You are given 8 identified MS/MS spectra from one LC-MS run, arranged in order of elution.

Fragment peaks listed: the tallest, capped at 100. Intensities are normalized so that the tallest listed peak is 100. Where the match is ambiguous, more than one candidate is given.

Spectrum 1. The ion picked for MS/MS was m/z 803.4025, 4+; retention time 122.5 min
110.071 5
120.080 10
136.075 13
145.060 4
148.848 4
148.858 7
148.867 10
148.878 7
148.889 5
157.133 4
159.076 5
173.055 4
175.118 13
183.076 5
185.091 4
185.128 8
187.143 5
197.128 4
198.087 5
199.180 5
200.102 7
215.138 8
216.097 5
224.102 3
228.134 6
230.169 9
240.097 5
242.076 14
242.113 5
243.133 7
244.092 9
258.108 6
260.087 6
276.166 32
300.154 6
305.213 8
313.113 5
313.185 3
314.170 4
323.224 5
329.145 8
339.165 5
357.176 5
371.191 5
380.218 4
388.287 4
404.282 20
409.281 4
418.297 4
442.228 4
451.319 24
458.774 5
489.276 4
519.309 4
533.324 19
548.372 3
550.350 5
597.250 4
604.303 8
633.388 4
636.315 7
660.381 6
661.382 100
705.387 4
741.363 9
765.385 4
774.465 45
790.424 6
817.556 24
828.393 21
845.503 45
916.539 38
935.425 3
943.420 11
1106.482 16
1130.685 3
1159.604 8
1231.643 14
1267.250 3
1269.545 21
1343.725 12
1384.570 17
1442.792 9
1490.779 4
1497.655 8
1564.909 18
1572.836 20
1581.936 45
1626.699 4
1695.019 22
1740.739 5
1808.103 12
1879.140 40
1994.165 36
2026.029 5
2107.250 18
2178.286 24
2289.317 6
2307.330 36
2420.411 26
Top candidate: (+304.21)-VEQIAAIAQELNELDYYDSHN(+0.98)VNTR
Estimated confidence: fairly high
Lower-ranked matches: (+304.21)-VEQIAAIAQELNELDYYDSHNVN(+0.98)TR, very low
Localization is not certain.
Formula: C133[13C]7H217N35[15N]2O49 | Precursor error: +0.2 ppm | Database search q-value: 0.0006 | Protein match: Alpha-actinin-4 (Actn4, P57780) | Measured neutral mass: 3209.581 Da
Ion assignments, taking the likeliest candidate: 110.071 immonium H, 136.075 immonium Y, 175.118 y1, 276.166 y2, 305.213 cleaved tag, 313.185 internal-QIA, 329.145 internal-AQE, 339.165 internal-ELN-H2O, 357.176 internal-ELN, 371.191 internal-EQI, 404.282 b1, 442.228 internal-EQIA, 489.276 y4, 533.324 b2, 604.303 y5, 633.388 a3, 661.382 b3, 741.363 y6, 774.465 b4, 828.393 y7, 845.503 b5, 916.539 b6, 943.420 y8, 1106.482 y9, 1269.545 y10, 1384.570 y11, 1497.655 y12, 1626.699 y13, 1740.739 y14

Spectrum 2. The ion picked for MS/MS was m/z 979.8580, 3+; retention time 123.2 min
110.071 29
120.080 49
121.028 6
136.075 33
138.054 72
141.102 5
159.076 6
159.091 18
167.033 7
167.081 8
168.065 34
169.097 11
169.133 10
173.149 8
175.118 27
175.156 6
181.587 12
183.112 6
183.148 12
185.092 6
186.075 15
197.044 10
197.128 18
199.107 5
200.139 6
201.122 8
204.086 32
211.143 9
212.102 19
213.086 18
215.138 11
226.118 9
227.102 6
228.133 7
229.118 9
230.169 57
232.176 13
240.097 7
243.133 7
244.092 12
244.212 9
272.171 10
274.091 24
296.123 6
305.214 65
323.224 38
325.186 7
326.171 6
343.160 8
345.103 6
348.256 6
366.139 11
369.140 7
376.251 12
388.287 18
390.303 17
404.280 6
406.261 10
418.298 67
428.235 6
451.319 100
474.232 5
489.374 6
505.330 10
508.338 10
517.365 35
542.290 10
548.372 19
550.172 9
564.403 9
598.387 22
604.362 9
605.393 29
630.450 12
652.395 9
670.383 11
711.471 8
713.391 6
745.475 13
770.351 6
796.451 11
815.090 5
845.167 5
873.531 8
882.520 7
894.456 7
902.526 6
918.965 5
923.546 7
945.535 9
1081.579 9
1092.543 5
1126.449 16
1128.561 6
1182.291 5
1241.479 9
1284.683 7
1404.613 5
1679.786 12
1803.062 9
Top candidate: (+304.21)-LVIDQIDNGFFSPNQPDLFK(+304.21) with a sodium ion in place of a proton (+21.982 Da); the site is not settled
Estimated confidence: fairly high
Protein match: Glycogen phosphorylase, liver form (Pygl, Q9ET01) | Measured neutral mass: 2936.552 Da
Ion assignments: 120.080 immonium F, 305.214 cleaved tag, 343.160 internal-IDN, 390.303 a1, 418.298 b1, 451.319 y1, 489.374 a2, 517.365 b2, 598.387 y2, 630.450 b3, 711.471 y3, 745.475 b4, 873.531 b5, 918.965 y13^2, 945.535 y5, 1284.683 y8

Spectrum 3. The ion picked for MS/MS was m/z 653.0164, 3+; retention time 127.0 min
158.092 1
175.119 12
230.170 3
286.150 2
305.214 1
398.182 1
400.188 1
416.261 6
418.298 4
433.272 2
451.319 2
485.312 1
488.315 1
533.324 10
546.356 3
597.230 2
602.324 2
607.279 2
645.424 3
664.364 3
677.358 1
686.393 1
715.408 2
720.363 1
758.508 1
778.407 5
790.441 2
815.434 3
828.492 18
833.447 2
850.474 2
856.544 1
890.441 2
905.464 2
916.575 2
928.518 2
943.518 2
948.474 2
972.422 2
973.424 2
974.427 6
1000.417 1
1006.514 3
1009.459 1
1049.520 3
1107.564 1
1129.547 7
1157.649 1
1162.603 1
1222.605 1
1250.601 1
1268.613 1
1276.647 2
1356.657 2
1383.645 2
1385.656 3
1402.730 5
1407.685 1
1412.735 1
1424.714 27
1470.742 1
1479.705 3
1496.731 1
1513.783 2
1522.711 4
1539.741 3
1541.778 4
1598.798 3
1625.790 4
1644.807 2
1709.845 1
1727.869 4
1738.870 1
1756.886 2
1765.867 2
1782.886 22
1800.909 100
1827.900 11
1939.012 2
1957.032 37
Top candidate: (+304.21)-IDMNLTDLLGELQR, carrying a sodium ion in place of a proton (+21.982 Da) at an undetermined site
Estimated confidence: fairly high
Measured neutral mass: 1956.027 Da
Ion assignments: 158.092 y1-NH3, 175.119 y1, 286.150 y2-NH3, 305.214 cleaved tag, 416.261 y3, 418.298 b1, 533.324 b2, 602.324 y5, 664.364 b3, 715.408 y6, 778.407 b4, 828.492 y7, 948.474 y8-NH3, 1049.520 y9-NH3, 1129.547 b7, 1162.603 y10-NH3, 1276.647 y11-NH3, 1407.685 y12-NH3, 1412.735 b10, 1424.714 y12, 1513.783 a11, 1522.711 y13-NH3, 1539.741 y13, 1541.778 b11, 1957.032 parent

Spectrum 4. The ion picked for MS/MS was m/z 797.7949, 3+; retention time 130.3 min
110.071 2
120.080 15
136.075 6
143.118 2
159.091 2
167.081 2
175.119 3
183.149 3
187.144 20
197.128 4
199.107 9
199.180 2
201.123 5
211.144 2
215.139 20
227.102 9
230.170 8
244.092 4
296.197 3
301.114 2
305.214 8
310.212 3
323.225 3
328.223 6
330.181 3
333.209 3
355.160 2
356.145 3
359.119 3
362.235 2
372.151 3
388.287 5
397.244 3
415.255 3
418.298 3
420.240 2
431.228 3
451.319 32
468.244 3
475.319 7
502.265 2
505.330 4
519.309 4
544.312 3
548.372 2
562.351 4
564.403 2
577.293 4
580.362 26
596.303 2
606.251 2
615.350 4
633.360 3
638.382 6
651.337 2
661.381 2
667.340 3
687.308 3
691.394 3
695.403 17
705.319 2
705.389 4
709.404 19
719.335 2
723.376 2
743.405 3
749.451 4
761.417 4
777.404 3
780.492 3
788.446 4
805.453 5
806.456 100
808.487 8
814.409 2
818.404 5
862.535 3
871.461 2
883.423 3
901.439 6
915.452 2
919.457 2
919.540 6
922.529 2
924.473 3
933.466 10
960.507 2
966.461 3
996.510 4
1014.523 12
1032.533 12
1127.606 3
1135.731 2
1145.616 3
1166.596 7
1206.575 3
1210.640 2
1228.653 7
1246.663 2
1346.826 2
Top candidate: TLLSFAQGDVLTLLIPEEK(+304.21)
Estimated confidence: high
Formula: C104[13C]7H184N22[15N]2O33 | Precursor error: -0.2 ppm | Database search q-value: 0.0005 | Protein match: BAR/IMD domain-containing adapter protein 2-like 1 (Baiap2l1, Q9DBJ3) | Measured neutral mass: 2390.363 Da
Ion assignments: 120.080 immonium F, 183.149 internal-IP-CO, 187.144 a2, 197.128 b2-H2O, 199.107 internal-PE-CO, 201.123 internal-LS, 211.144 internal-IP, 215.139 b2, 227.102 internal-PE, 301.114 internal-QGD, 305.214 cleaved tag, 310.212 b3-H2O, 328.223 b3, 356.145 internal-PEE, 372.151 internal-AQGD, 397.244 b4-H2O, 415.255 b4, 451.319 y1, 544.312 b5-H2O, 562.351 y2-H2O, 580.362 y2, 615.350 b6-H2O, 633.360 b6, 691.394 y3-H2O, 709.404 y3, 743.405 b7-H2O, 761.417 b7, 788.446 y4-H2O, 806.456 y4, 915.452 b9-H2O, 919.540 y5, 933.466 b9, 1014.523 b10-H2O, 1032.533 b10, 1127.606 b11-H2O, 1145.616 b11, 1228.653 b12-H2O, 1246.663 b12

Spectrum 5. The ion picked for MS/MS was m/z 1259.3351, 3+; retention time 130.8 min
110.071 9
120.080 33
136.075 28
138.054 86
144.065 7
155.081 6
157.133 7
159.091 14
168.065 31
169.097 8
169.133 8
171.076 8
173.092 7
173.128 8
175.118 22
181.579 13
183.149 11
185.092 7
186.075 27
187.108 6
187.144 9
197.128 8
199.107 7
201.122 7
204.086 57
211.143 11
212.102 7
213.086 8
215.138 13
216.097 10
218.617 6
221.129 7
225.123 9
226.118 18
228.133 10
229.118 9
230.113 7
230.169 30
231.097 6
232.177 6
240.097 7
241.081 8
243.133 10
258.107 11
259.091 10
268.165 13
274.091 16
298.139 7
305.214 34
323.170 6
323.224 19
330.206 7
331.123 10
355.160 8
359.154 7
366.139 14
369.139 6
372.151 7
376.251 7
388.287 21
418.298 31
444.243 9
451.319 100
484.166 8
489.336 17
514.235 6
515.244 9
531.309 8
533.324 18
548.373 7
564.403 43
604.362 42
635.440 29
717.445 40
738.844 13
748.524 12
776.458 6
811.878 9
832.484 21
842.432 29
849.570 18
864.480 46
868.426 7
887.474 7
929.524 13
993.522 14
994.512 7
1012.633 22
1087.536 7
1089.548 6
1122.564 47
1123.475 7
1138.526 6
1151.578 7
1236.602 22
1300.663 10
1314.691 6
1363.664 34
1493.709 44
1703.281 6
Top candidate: (+304.21)-LADLM(+15.99)EENQEELATIEALDSGAVYTLALK(+304.21) selected as M+1
Estimated confidence: high
Formula: C153[13C]14H274N34[15N]4O57S | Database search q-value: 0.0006 | Protein match: Mitochondrial 10-formyltetrahydrofolate dehydrogenase (Aldh1l2, Q8K009) | Measured neutral mass: 3774.983 Da (M+1 peak)
Ion assignments: 136.075 immonium Y, 216.097 internal-SGA, 228.133 internal-GAV, 305.214 cleaved tag, 331.123 internal-DSGA, 372.151 internal-ENQ, 418.298 b1, 451.319 y1, 489.336 b2, 564.403 y2, 604.362 b3, 635.440 y3, 717.445 b4, 748.524 y4, 849.570 y5, 864.480 b5, 929.524 b6-CH4SO, 993.522 b6, 1012.633 y6, 1122.564 b7, 1236.602 b8, 1300.663 b9-CH4SO, 1493.709 b10

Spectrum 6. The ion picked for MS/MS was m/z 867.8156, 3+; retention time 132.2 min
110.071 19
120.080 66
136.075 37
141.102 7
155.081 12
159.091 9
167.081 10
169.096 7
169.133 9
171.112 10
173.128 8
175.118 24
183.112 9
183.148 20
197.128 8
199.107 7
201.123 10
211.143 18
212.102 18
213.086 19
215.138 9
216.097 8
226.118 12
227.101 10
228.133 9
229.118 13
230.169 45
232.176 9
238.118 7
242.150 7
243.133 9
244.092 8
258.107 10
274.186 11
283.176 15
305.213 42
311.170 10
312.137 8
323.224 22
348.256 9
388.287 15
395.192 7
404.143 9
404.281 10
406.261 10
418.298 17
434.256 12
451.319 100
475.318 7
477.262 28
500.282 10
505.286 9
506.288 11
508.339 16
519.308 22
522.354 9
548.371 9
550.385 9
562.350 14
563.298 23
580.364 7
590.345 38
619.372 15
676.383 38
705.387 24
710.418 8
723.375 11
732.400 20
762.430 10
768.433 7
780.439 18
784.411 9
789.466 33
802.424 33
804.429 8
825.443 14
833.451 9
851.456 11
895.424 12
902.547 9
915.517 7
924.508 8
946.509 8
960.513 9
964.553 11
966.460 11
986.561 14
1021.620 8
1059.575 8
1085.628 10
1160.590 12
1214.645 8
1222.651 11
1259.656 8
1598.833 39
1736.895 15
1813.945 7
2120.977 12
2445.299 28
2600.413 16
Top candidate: (+304.21)-EEIILTPIEVAIEDMQK(+304.21), carrying a sodium ion in place of a proton (+21.982 Da) at an undetermined site
Estimated confidence: fairly high
Protein match: Dedicator of cytokinesis protein 7 (Dock7, Q8R1A4) | Measured neutral mass: 2600.425 Da
Ion assignments: 305.213 cleaved tag, 406.261 a1, 434.256 b1, 451.319 y1, 562.350 y2-NH3, 563.298 b2, 676.383 b3, 710.418 y3, 789.466 b4, 825.443 y4, 902.547 b5, 1160.590 y7, 1259.656 y8, 1598.833 y11

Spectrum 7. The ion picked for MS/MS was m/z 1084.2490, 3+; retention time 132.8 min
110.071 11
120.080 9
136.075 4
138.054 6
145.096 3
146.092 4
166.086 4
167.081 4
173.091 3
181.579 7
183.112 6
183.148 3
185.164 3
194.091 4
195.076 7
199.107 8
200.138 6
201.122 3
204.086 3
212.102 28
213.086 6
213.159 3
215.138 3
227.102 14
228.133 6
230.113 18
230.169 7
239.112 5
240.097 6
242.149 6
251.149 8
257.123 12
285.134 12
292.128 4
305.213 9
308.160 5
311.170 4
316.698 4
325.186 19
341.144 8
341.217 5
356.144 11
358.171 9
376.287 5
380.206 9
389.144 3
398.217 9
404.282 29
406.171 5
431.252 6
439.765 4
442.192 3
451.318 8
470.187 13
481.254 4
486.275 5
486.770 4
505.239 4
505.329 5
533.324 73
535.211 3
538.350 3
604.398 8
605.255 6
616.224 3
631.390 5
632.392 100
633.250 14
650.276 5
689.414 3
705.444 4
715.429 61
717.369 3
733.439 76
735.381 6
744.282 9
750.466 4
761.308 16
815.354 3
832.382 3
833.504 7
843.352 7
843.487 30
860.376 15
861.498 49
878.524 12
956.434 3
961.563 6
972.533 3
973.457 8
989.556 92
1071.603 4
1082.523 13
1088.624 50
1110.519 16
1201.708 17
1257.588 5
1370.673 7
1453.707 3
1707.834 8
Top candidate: (+304.21)-VEVTQQVLQTLPEENYQVLHFLTAF
Estimated confidence: fairly high
Formula: C144[13C]7H233N33[15N]2O44 | Precursor error: +0.2 ppm | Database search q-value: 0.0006 | Protein match: Rho GTPase-activating protein 1 (Arhgap1, Q5FWK3) | Measured neutral mass: 3249.725 Da | Termini: one end was not made by the enzyme
Ion assignments: 110.071 immonium H, 120.080 immonium F, 136.075 immonium Y, 145.096 internal-TA-CO, 166.086 y1, 173.091 internal-TA, 183.112 internal-VT-H2O, 185.164 internal-VL-CO, 199.107 internal-PE-CO, 200.138 internal-QV-CO, 201.122 internal-VT, 212.102 internal-TQ-H2O, 213.159 internal-VL, 215.138 internal-TL, 227.102 internal-PE, 228.133 internal-QV, 230.113 internal-TQ, 242.149 internal-LQ, 251.149 internal-LH, 257.123 internal-QQ, 285.134 internal-HF, 292.128 internal-YQ, 305.213 cleaved tag, 341.217 internal-QVL, 356.144 internal-PEE, 358.171 internal-TQQ, 376.287 a1, 398.217 internal-LHF, 404.282 b1, 406.171 internal-NYQ, 470.187 internal-PEEN, 505.239 internal-NYQV, 505.329 a2, 533.324 b2, 535.211 internal-ENYQ, 604.398 a3, 632.392 b3, 633.250 internal-PEENY, 705.444 a4, 715.429 b4-H2O, 717.369 y6-H2O, 733.439 b4, 735.381 y6, 761.308 internal-PEENYQ, 833.504 a5, 843.487 b5-H2O, 861.498 b5, 961.563 a6, 972.533 b6-NH3, 989.556 b6, 1071.603 b7-NH3, 1088.624 b7, 1201.708 b8, 1707.834 y14

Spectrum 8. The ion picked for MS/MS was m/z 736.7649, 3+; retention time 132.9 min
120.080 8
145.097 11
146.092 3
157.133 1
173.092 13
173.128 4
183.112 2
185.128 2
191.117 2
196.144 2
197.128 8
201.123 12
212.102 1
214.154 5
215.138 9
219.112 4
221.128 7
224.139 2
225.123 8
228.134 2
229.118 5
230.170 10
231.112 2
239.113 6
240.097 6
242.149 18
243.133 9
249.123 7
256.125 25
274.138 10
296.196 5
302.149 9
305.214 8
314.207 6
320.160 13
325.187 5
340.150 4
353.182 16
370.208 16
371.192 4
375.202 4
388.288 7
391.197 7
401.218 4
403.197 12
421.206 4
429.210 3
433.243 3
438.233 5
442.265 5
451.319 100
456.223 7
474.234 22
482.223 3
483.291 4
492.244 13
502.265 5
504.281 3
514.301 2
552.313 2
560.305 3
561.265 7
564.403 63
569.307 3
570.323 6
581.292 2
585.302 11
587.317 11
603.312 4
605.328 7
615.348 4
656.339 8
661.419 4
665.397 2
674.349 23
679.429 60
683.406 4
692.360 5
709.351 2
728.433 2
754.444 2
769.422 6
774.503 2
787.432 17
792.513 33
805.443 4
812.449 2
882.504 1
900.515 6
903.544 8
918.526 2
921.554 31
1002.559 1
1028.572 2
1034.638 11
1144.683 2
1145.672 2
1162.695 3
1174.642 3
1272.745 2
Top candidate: TATFAISILQQIELDLK(+304.21)
Estimated confidence: high
Formula: C95[13C]7H171N21[15N]2O30 | Precursor error: -0.4 ppm | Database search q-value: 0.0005 | Protein match: Eukaryotic initiation factor 4A-I (Eif4a1, P60843) | Measured neutral mass: 2207.273 Da
Ion assignments: 120.080 immonium F, 145.097 a2, 157.133 internal-AI-CO, 173.092 b2, 173.128 internal-IS-CO, 183.112 internal-IS-H2O, 185.128 internal-AI, 191.117 internal-FA-CO, 201.123 internal-IS, 214.154 internal-LQ-CO, 215.138 internal-IE-CO, 219.112 internal-FA, 221.128 internal-TF-CO, 225.123 internal-IE-H2O, 229.118 internal-LD, 231.112 internal-TF-H2O, 242.149 internal-LQ, 243.133 internal-IE, 249.123 internal-TF, 256.125 b3-H2O, 274.138 b3, 296.196 internal-ISI-H2O, 302.149 internal-ATF-H2O, 305.214 cleaved tag, 314.207 internal-ISI, 320.160 internal-ATF, 353.182 internal-QIE-H2O, 370.208 internal-LQQ, 371.192 internal-QIE, 391.197 internal-ATFA, 403.197 b4-H2O, 421.206 b4, 433.243 internal-TFAI, 442.265 internal-SILQ, 451.319 y1, 474.234 b5-H2O, 483.291 internal-ILQQ, 492.244 b5, 564.403 y2, 587.317 b6-H2O, 605.328 b6, 661.419 y3-H2O, 674.349 b7-H2O, 679.429 y3, 692.360 b7, 774.503 y4-H2O, 787.432 b8-H2O, 792.513 y4, 805.443 b8, 900.515 b9-H2O, 903.544 y5-H2O, 918.526 b9, 921.554 y5, 1028.572 b10-H2O, 1034.638 y6, 1144.683 y7-H2O, 1145.672 y7-NH3, 1162.695 y7, 1174.642 b11, 1272.745 y8-H2O

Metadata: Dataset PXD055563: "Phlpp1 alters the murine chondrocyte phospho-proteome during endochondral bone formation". Source organism: Mus musculus. Experimental condition: material: chondrocytes; extract: total protein (unenriched); fraction: 11. The digesting enzyme was trypsin. Run on Orbitrap Fusion Lumos.